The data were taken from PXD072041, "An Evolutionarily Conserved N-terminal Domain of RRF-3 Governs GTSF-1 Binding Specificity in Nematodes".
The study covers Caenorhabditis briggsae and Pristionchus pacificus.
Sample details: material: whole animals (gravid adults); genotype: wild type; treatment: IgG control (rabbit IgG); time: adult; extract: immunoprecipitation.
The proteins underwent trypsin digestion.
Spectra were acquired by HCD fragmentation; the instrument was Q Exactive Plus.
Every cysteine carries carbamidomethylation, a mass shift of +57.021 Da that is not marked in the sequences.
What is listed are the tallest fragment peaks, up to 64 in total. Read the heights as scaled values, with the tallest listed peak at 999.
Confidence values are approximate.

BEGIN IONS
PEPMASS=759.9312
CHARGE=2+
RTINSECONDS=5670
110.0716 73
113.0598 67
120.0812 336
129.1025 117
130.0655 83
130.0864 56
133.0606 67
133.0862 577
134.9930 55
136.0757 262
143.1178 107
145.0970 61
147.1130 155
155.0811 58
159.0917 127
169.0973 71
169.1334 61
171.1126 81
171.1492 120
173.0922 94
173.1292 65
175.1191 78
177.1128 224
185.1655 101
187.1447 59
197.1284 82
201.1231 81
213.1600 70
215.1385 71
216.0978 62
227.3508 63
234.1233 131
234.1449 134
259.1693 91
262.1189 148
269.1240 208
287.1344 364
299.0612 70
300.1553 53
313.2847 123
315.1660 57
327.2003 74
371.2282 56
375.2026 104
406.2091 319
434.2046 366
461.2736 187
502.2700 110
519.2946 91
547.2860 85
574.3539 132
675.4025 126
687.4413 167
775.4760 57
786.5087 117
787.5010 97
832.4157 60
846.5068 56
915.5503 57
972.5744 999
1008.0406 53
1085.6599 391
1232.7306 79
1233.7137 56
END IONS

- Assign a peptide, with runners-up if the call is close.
  ATNFIGEVLLNISK 0.99

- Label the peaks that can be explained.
  F immonium: 120.08
y1-H2O: 129.10
y1-NH3: 130.09
internal IG-CO: 143.12
a2: 145.10
y1: 147.11
b2-H2O: 155.08
internal IG: 171.11
b2: 173.09
internal IS-CO: 173.13
internal VL-CO: 185.17
internal IS: 201.12
internal VL: 213.16
internal TN: 216.10
internal NF-CO: 234.12
y2: 234.14
internal NF: 262.12
b3-H2O: 269.12
b3: 287.13
internal IGE: 300.16
internal NIS: 315.17
internal NFI: 375.20
a4: 406.21
b4: 434.20
y4: 461.27
a5: 519.29
b5: 547.29
y5: 574.35
y6: 687.44
y7: 786.51
b8: 832.42
y8: 915.55
y9: 972.57
y10: 1085.66
y11: 1232.73

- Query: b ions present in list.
  b2, b3, b4, b5 and b8.

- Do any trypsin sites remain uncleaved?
  No.